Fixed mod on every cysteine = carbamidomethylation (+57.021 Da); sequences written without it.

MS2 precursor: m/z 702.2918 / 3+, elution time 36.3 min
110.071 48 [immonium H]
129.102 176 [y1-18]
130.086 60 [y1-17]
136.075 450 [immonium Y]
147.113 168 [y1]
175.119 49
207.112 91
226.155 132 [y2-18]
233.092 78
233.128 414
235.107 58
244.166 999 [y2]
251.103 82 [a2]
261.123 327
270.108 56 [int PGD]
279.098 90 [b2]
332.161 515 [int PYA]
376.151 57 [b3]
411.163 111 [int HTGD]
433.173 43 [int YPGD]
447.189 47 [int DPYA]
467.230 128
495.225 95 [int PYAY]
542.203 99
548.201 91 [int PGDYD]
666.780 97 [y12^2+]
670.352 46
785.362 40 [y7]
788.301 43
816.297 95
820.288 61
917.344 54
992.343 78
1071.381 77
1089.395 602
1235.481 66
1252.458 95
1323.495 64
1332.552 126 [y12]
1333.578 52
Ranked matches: {"YDPYAYPGDYDMHTGDPK": "good"}
Chemical formula: C95H125N21O32S
Monoisotopic mass: 2103.8520 Da
Bonds covered: 6 of 17
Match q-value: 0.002
From protein: Eukaryotic translation initiation factor 3 subunit L (Eif3l, Q8QZY1)
Location: 14-31
Taxon: Mus musculus
Observed mass: 2103.854 Da
Order taken from the database: Y1-D2, Y4-Y6, P7-D11, M12-D16

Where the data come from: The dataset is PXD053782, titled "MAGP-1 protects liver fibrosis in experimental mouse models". Organism: Mus musculus. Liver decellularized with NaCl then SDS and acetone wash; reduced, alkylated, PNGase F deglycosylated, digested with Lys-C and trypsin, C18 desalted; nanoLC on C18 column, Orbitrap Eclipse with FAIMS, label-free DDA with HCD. Sample conditions: material: liver extracellular matrix scaffold; genotype: wild type (Mfap2+/+ littermate); treatment: carbon tetrachloride (CCl4) injection; time: 8 weeks of CCl4; extract: decellularized insoluble matrix, in-solution digest. The digesting enzyme was trypsin. The technique used to fragment the peptides was HCD.